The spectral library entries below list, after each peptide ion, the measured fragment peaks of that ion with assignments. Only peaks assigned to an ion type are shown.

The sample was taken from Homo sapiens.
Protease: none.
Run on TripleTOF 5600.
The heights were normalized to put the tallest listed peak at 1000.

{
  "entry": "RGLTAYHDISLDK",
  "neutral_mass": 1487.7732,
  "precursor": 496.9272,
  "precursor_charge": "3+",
  "peakList": [[110.074, 855, "immonium H"], [136.078, 432, "immonium Y"], [147.112, 183, "y1"], [262.135, 267, "y2"], [414.215, 236, "y7^2"], [457.730, 838, "b8^2"], [471.305, 438, "a5"], [499.298, 703, "b5"], [548.775, 186, "b10-18^2"], [662.364, 1000, "b6"], [671.852, 163, "b12^2"], [690.364, 397, "y6"], [1096.541, 167, "b10-18"], [1342.683, 205, "b12"]]
}
Match confidence: 99%

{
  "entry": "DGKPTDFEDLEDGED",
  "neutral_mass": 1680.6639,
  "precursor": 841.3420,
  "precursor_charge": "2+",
  "peakList": [[245.075, 797, "y2-18"], [283.140, 427, "b3-18"], [302.099, 848, "y3-18"], [590.249, 309, "PTDFE internal"], [614.285, 402, "b6"], [705.273, 460, "PTDFED internal"], [761.359, 241, "b7"], [890.395, 249, "b8"], [1005.421, 1000, "b9"], [1118.506, 522, "b10"], [1247.550, 853, "b11"], [1362.562, 326, "b12"], [1381.525, 203, "y12"]]
}
Match confidence: 99%